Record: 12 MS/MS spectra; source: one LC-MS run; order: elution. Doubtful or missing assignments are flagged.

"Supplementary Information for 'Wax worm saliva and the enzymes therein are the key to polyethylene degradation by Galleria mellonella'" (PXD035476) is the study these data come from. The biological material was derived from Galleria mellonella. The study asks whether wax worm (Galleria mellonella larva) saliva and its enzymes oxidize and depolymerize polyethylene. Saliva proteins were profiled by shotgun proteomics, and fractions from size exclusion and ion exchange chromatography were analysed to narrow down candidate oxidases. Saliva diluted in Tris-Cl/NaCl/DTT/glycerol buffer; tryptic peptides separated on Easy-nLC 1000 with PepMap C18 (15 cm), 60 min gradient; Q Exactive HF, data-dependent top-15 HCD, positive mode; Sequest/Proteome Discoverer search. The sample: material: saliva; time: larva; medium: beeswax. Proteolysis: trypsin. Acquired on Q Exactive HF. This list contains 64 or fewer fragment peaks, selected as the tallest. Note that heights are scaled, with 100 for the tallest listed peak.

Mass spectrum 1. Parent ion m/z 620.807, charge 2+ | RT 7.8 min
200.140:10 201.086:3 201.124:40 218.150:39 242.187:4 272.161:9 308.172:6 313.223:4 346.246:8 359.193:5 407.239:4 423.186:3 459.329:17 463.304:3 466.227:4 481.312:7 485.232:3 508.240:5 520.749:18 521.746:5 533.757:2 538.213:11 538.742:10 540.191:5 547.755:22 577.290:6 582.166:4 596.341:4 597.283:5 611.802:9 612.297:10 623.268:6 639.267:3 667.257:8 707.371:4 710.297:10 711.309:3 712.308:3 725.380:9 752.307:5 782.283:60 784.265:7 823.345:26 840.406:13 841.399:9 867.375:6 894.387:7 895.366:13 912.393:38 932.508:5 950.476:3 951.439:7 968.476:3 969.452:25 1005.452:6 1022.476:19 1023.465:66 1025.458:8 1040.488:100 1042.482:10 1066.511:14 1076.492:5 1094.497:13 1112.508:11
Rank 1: SIAEDEDIKAK + a sodium ion in place of a proton (+21.982 Da) (site open)
Match confidence: fairly confident, 90%
Precursor neutral mass: 1239.599 Da
Peak assignments:
y2-H2O 200.140
b2 201.124
y2 218.150
internal-IK 242.187
b3 272.161
internal-IKA 313.223
y3 346.246
b4 423.186
y4 459.329
y8^2+ 485.232
y9^2+ 520.749
b5 538.213
b10^2+ 547.755
y10^2+ 577.290
parent-H2O^2+ 611.802
parent-NH3^2+ 612.297
b6 667.257
b7 782.283
a8 867.375
b8 895.366
y8-H2O 951.439
y8 969.452
b9-H2O 1005.452
y9-H2O 1022.476
b9 1023.465
y9 1040.488
a10 1066.511
b10-H2O 1076.492
b10 1094.497

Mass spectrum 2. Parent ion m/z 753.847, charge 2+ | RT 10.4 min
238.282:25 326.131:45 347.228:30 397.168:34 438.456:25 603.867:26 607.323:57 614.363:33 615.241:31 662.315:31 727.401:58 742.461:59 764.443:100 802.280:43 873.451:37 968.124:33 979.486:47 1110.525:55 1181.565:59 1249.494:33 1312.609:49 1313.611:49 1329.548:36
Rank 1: GHMAMHDGTTVSLK, carrying a sodium ion in place of a proton (+21.982 Da) at an undetermined site
Match confidence: tentative, 40%
Precursor neutral mass: 1505.679 Da
Peak assignments:
b3 326.131
y3 347.228
b4 397.168
b12-H2O^2+ 615.241
b7 802.280
y9 979.486
y10 1110.525
y11 1181.565
y12 1312.609
y12 iso1 1313.611

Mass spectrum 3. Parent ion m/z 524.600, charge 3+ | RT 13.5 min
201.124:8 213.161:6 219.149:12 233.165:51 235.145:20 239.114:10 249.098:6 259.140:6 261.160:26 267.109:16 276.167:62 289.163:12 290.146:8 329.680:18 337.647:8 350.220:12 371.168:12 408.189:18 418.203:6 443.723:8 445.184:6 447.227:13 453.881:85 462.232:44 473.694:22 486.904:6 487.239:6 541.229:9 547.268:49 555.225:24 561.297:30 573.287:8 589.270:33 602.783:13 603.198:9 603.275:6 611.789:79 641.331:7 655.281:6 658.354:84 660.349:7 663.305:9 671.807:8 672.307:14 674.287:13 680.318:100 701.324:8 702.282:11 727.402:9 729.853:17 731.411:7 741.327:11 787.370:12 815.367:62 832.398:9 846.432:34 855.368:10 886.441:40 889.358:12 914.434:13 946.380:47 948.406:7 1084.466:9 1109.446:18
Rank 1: LVHEAENVPVGETR + a sodium ion in place of a proton (+21.982 Da) (site open)
Match confidence: fairly confident, 90%
Precursor neutral mass: 1570.778 Da
Peak assignments:
b2 213.161
internal-HE-CO 239.114
internal-HE-H2O 249.098
y2-NH3 259.140
internal-HE 267.109
y2 276.167
y6^2+ 329.680
b3 350.220
b7^2+ 408.189
y12^3+ 453.881
y4 462.232
y13^3+ 486.904
y13^3+ iso1 487.239
y10^2+ 547.268
y5 561.297
y11-H2O^2+ 602.783
y11-NH3^2+ 603.275
y11^2+ 611.789
y6-NH3 641.331
y6 658.354
y12-NH3^2+ 671.807
y12^2+ 680.318
b6 701.324
y13^2+ 729.853
a7 787.370
b7 815.367
a8 886.441
b8 914.434

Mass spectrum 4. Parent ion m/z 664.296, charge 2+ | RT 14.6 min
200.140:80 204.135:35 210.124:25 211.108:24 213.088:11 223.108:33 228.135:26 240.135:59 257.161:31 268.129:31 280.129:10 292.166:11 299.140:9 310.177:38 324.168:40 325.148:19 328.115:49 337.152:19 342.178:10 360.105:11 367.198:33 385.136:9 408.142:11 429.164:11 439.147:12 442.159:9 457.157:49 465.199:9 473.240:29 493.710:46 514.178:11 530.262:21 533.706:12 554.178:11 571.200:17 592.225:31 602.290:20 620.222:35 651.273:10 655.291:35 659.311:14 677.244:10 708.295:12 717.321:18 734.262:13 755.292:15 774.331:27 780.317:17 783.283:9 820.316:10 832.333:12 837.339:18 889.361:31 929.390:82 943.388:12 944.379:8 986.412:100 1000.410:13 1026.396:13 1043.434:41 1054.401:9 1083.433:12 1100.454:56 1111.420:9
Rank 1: QVNPDDE[Carbamidomethyl]YYK
Match confidence: doubtful, 25%
Other contenders: QVNPDD[Carbamidomethyl]EYYK (doubtful, 25%); QVNPDDEYYK[Carbamidomethyl] (doubtful, 15%); QVNPD[Carbamidomethyl]DEYYK (doubtful, 5%)
The peaks do not settle the modification site.
Precursor neutral mass: 1326.577 Da
Peak assignments (first sequence):
a2 200.140
b2-H2O 210.124
b2-NH3 211.108
internal-PD 213.088
b2 228.135
y2-H2O 292.166
y2 310.177
b3-H2O 324.168
b3-NH3 325.148
internal-PDD 328.115
b3 342.178
internal-NPDD 442.159
y3 473.240
y7^2+ 493.710
internal-PDDE[Carbamidomethyl] 514.178
b6-H2O 651.273
parent-H2O^2+ 655.291
y4 659.311
internal-PDDE[Carbamidomethyl]Y 677.244
y5 774.331
b7-H2O 837.339
y6 889.361
y7 986.412
b8-H2O 1000.410
y8-NH3 1083.433
y8 1100.454

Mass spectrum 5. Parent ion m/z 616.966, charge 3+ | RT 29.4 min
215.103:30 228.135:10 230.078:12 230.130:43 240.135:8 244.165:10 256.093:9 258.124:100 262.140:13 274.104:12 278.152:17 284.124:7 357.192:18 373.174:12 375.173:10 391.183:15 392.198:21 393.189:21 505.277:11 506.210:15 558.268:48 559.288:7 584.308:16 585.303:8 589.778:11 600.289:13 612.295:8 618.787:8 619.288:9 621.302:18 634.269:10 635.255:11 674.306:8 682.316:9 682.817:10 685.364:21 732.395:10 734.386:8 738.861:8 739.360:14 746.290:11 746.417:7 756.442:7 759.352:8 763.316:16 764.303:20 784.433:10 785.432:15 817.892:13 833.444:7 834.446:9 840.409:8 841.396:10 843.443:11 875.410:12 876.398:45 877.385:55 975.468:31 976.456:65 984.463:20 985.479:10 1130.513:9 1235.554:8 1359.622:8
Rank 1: VDSALQGH[Carbamidomethyl]GQYMLNMK
Match confidence: tentative, 60%
Other contenders: VDSALQGHGQYM[Carbamidomethyl]LNMK (doubtful, 15%)
The peaks do not settle the modification site.
Precursor neutral mass: 1847.876 Da
Peak assignments (first sequence):
b2 215.103
y2 278.152
b3-H2O 284.124
b4 373.174
y3-NH3 375.173
y3 392.198
y4 505.277
y9^2+ 589.778
y5-NH3 619.288
y11^2+ 682.316
y11^2+ iso1 682.817
y12^2+ 738.861
y12^2+ iso1 739.360
y14^2+ 817.892
y15^2+ 875.410
y8 984.463
y10 1235.554

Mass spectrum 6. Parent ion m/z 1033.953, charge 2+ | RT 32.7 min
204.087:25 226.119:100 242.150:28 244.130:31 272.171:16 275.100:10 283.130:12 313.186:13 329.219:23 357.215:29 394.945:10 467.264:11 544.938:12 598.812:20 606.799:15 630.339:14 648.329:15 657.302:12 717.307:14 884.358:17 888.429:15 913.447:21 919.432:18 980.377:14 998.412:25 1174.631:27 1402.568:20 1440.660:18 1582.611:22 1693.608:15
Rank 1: ATALQYEEYNKENN[Deamidated]N[Deamidated]TY
Match confidence: doubtful, 30%
Other contenders: ATALQYEEYNKEN[Deamidated]NN[Deamidated]TY (doubtful, 25%); ATALQYEEYNKEN[Deamidated]N[Deamidated]NTY (doubtful, 25%); ATALQYEEYN[Deamidated]KEN[Deamidated]NNTY (doubtful, 5%)
The peaks do not settle the modification site.
From protein: Juvenile hormone-binding protein-like (LOC113509632, A0A6J1W7P3) | Residues: 220-236 | Organism: Galleria mellonella | Precursor neutral mass: 2065.891 Da
Peak assignments (first sequence):
b3-H2O 226.119
internal-LQ 242.150
b3 244.130
y2 283.130
internal-ALQ 313.186
a4 329.219
b4 357.215
b5-H2O 467.264
b6 648.329
y7 884.358
y8-H2O 980.377
y8 998.412
b12 1440.660
y12 1582.611

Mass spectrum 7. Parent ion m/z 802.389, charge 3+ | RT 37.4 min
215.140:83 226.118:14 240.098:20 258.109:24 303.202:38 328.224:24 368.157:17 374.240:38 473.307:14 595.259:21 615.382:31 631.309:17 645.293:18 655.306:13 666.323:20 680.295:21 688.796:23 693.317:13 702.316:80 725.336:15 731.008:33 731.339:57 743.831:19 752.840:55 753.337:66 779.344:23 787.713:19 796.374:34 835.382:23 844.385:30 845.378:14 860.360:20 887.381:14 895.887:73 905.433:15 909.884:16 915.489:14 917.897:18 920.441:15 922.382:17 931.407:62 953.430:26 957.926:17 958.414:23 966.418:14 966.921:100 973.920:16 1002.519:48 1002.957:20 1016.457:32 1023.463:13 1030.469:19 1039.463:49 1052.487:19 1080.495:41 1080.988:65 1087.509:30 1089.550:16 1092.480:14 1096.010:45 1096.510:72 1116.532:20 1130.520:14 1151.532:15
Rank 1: TIIFENPHGAAVDSNADAAVAGVK + a calcium ion in place of two protons (+37.947 Da) (site open)
Match confidence: tentative, 40%
Precursor neutral mass: 2404.145 Da
Peak assignments:
b2 215.140
internal-ADA 258.109
y3 303.202
b3 328.224
y4 374.240
y5 473.307
y7 615.382
b13-H2O^2+ 693.317
b13^2+ 702.316
y22^3+ 731.008
y22^3+ iso1 731.339
parent-H2O^3+ 796.374
y18-H2O^2+ 835.382
y18^2+ 844.385
b17-NH3^2+ 887.381
b17^2+ 895.887
y10 915.489
b18^2+ 931.407
b19-H2O^2+ 957.926
b19-NH3^2+ 958.414
b19^2+ 966.921
y11 1002.519
b20^2+ 1016.457
y21-H2O^2+ 1030.469
y21^2+ 1039.463
b22^2+ 1080.495
b22^2+ iso1 1080.988
y22-NH3^2+ 1087.509
y22^2+ 1096.010
y22^2+ iso1 1096.510

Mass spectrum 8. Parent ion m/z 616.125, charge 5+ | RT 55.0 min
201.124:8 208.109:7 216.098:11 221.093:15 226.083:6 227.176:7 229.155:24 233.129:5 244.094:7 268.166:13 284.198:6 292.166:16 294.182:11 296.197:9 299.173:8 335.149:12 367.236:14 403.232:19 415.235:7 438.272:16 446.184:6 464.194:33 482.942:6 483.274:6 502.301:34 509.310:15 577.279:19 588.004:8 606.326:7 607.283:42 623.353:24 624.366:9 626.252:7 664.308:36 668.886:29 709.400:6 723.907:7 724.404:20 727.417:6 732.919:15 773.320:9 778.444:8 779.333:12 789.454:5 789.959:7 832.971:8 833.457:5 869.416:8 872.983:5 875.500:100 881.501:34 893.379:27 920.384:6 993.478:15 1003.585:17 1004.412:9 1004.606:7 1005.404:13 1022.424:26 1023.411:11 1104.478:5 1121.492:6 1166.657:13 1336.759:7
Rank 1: APVVAANMDTTNEPSLQGLYKPYIVVER with an M+1 precursor
Match confidence: confident, 98%
Precursor neutral mass: 3075.589 Da (M+1 peak) | Stretches of unproven order: A1-V3, M8-D9, T10-E13, G18-L19, Y23-I24, V26-R28
Peak assignments:
internal-SL 201.124
internal-TN 216.098
internal-NE-H2O 226.083
internal-NE 244.094
b3 268.166
internal-YK 292.166
internal-PVV 296.197
internal-LQG 299.173
b4 367.236
y3 403.232
b5 438.272
y4 502.301
b6 509.310
y15^3+ 588.004
b7-NH3 606.326
b7 623.353
y11^2+ 668.886
y12-H2O^2+ 723.907
y12-NH3^2+ 724.404
y12^2+ 732.919
y6 778.444
y13^2+ 789.454
y13^2+ iso1 789.959
y14^2+ 832.971
b9 869.416
y15-NH3^2+ 872.983
y7 875.500
y15^2+ 881.501
y8 1003.585
y9 1166.657
y11 1336.759

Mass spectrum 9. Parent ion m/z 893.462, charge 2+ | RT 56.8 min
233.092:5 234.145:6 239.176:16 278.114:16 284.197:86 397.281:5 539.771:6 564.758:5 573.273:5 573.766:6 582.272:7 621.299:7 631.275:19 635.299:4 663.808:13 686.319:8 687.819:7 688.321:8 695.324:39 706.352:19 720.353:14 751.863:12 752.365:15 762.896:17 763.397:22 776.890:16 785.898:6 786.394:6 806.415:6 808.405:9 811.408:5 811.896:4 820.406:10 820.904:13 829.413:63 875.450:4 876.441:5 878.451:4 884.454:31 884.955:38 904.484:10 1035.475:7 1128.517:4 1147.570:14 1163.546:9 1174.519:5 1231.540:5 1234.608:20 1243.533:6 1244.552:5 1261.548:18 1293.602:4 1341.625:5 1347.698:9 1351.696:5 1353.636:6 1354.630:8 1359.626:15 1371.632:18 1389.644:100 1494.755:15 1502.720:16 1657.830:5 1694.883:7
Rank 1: unknown
Precursor neutral mass: 1784.909 Da

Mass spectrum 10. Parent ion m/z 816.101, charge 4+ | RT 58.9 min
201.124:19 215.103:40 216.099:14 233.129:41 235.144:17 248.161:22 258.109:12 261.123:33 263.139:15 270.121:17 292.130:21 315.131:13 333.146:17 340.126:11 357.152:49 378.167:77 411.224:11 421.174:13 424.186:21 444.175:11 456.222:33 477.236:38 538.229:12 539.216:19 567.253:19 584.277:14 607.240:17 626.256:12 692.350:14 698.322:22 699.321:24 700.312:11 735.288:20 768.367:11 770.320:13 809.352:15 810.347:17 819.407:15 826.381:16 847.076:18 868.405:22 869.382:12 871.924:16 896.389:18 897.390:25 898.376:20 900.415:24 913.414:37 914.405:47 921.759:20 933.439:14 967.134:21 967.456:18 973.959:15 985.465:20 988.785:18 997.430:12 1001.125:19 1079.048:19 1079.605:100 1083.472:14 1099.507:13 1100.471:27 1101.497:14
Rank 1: DVYVYQEGEQYPYYN[Deamidated]SYWSQNQVSNH
Match confidence: leaning, 70%
Other contenders: DVYVYQEGEQ[Deamidated]YPYYNSYWSQNQVSNH (doubtful, 15%); DVYVYQEGEQYPYYNSYWSQNQVSNH with an M+1 precursor (doubtful, 5%)
From protein: Arylphorin (LOC113516268, Q24995) | Residues: 677-702 | Organism: Galleria mellonella | Precursor neutral mass: 3260.375 Da
Peak assignments (first sequence):
b2 215.103
y2 270.121
internal-QEG 315.131
y3-NH3 340.126
y3 357.152
b3 378.167
internal-YQE 421.174
internal-YPY 424.186
internal-QEGE 444.175
y4 456.222
b4 477.236
internal-PYYN[Deamidated] 539.216
y5-NH3 567.253
y5 584.277
y6 698.322
b6 768.367
y7-NH3 809.352
y7 826.381
y8-NH3 896.389
b7 897.390
y8 913.414
b9 1083.472
y9 1099.507

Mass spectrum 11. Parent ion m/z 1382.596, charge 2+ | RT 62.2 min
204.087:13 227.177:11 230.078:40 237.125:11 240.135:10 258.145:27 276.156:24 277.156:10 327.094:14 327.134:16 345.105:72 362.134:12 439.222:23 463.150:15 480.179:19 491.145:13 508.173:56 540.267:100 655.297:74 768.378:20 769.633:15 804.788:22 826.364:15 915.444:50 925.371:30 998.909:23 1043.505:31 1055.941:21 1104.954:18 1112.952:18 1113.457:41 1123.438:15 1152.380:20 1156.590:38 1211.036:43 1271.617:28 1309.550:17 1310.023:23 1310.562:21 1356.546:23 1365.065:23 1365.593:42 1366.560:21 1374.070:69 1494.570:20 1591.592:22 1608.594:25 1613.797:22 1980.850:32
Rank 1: NDDYYLASGDNINDIQFIDTYEK plus a potassium ion in place of a proton (+37.956 Da), site not determined
Match confidence: fairly confident, 90%
From protein: Arylphorin (LOC113516268, Q24995) | Residues: 317-339 | Organism: Galleria mellonella | Precursor neutral mass: 2763.177 Da
Peak assignments:
b2 230.078
y2-H2O 258.145
y2 276.156
internal-YL 277.156
b3-H2O 327.094
internal-YY 327.134
b3 345.105
y3 439.222
b4-NH3 491.145
b4 508.173
y4 540.267
y5 655.297
y6 768.378
y7 915.444
b8-NH3 925.371
y8 1043.505
b10 1152.380
y9 1156.590
y10 1271.617
parent-NH3^2+ 1374.070
b14 1608.594
y17 1980.850

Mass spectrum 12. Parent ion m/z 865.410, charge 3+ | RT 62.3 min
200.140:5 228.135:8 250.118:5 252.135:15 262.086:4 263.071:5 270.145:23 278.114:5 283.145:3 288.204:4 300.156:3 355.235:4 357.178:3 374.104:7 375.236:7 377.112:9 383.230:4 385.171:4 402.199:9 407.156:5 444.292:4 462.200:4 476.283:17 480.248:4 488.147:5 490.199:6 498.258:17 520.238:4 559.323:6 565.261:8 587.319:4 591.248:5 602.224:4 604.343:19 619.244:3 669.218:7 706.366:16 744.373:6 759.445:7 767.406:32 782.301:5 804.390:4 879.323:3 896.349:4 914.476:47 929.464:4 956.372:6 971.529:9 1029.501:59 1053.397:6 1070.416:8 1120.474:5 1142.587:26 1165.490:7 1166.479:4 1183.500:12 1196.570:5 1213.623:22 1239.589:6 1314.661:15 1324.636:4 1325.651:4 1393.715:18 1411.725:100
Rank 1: SSINYEN[Deamidated]M[Oxidation]NIPTALDFYQTSLR
Match confidence: fairly confident, 95%
From protein: Arylphorin (LOC113516268, Q24995) | Residues: 405-426 | Organism: Galleria mellonella | Precursor neutral mass: 2593.208 Da | Stretches of unproven order: S1-N4, E6-M8, L21-R22
Peak assignments:
internal-IN-CO 200.140
internal-IN 228.135
internal-NY-CO 250.118
internal-M[Oxidation]N 262.086
internal-N[Deamidated]M[Oxidation] 263.071
b3-H2O 270.145
internal-NY 278.114
y2 288.204
internal-ALD 300.156
y3 375.236
internal-N[Deamidated]M[Oxidation]N 377.112
internal-IPTA 383.230
b4-NH3 385.171
b4 402.199
internal-NYE 407.156
y4 476.283
internal-N[Deamidated]M[Oxidation]NI 490.199
internal-PTALD 498.258
internal-INYE 520.238
b5 565.261
y5-NH3 587.319
y5 604.343
y12^2+ 706.366
y6 767.406
y7 914.476
b8 956.372
y8 1029.501
b9 1070.416
y9 1142.587
b10-H2O 1165.490
b10-NH3 1166.479
b10 1183.500
y10 1213.623
y11 1314.661
y12-H2O 1393.715
y12 1411.725